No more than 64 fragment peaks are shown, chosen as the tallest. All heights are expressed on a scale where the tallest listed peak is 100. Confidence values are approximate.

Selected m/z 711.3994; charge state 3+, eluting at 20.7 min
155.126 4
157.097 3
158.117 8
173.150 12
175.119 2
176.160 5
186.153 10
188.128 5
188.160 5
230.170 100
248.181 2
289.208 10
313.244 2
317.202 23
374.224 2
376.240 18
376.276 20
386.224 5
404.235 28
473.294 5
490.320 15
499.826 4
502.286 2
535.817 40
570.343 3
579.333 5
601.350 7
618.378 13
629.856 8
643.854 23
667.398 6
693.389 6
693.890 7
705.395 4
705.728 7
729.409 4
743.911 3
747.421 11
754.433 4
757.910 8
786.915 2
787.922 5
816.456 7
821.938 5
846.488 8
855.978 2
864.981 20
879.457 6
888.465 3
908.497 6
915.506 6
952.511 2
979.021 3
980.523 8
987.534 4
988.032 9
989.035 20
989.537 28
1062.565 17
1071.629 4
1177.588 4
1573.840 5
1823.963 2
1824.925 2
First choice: [TMT6plex]-SSPPK[TMT6plex]DSEVEQNK[TMT6plex] (firm)
Elemental formula: C83[13C]12H157N20[15N]3O31
Mass error: +1.6 ppm
Share of listed intensity explained: 70%
Bonds covered: 11 of 12
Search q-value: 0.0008
Protein: Dystrobrevin alpha (Dtna, Q9D2N4)
Residues: 362-374
Organism: Mus musculus
Peak labels: cleaved tag = 230.170; a1 = 289.208; b1 = 317.202; a2 = 376.240; y1 = 376.276; b2-H2O = 386.224; b2 = 404.235; a3 = 473.294; y2 = 490.320; b6²⁺ = 535.817; int(PK[TMT6plex]D) = 570.343; b7²⁺ = 579.333; y3-NH3 = 601.350; y3 = 618.378; b8²⁺ = 643.854; int(PPK[TMT6plex]D) = 667.398; b9²⁺ = 693.389; b9²⁺ 13C = 693.890; parent-H2O³⁺ = 705.395; parent-NH3³⁺ = 705.728; y4-H2O = 729.409; y4 = 747.421; int(PPK[TMT6plex]DS) = 754.433; b10²⁺ = 757.910; y10²⁺ = 816.456; b11²⁺ = 821.938; y5 = 846.488; y11-H2O²⁺ = 855.978; y11²⁺ = 864.981; y12²⁺ = 908.497; y7 = 1062.565; y8 = 1177.588

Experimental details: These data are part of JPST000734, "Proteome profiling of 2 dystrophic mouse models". organism=Mus musculus. Sample conditions: strain: C57BL/6 background; material: tibialis anterior muscle; health: mixed: healthy and Duchenne muscular dystrophy models; time: 16 weeks of age; multiplexed genotypes: wild type, mdx, mdx52 (3 mice each); fraction: IEF fraction 70. Enzyme: trypsin. Fragmentation: HCD; instrument: Q Exactive.